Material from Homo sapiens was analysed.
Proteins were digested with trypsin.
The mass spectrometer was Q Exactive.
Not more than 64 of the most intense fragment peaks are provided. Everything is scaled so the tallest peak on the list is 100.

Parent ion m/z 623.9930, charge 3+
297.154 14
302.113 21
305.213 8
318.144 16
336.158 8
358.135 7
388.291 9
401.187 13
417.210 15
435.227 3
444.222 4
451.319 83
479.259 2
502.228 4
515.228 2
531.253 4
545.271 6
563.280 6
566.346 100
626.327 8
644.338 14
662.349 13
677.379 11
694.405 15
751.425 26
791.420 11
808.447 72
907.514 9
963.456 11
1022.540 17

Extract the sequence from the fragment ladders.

A neutral mass of 1868.957 Da follows from the precursor at m/z 623.9930 with charge 3+.

y ladder, read from the C-terminal end, beginning with water plus a proton (19.018):
y1 451.319: +432.301 = K(+304.21)
y2 566.346: +115.027 = D
y3 694.405: +128.059 = Q
y4 751.425: +57.020 = G
y5 808.447: +57.022 = G
y6 907.514: +99.067 = V
y7 1022.540: +115.026 = D
From the final y ion to the whole peptide (MH+): 847.42 = an unread stretch

b ladder (N-terminus first), start = proton (1.007):
b ion 563.280: +562.273 = an unread stretch
b ion 662.349: +99.069 = V
b ion 963.456: +301.107 = possibly D + W (order not shown)

The complement of y 1022.540 lies 186.08 from b 662.349: W

Together the steps give <gap 562.273>VWDVGGQDK[TMTpro], with each open stretch written as its mass.

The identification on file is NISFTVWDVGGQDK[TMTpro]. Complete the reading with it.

- NISFT: calculated 562.275, observed 562.273
Whole peptide: calculated 1868.959 Da, measured 1868.957.

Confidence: secure, 99%
Fragment matches:
b3-H2O 297.154
WD internal 302.113
intact tag 305.213
GGQD internal 358.135
b4-H2O 444.222
y1 451.319
TVWD internal 502.228
b5-H2O 545.271
b5 563.280
y2 566.346
b6-H2O 644.338
b6 662.349
y3-NH3 677.379
y3 694.405
y4 751.425
y5-NH3 791.420
y5 808.447
y6 907.514
b8 963.456
y7 1022.540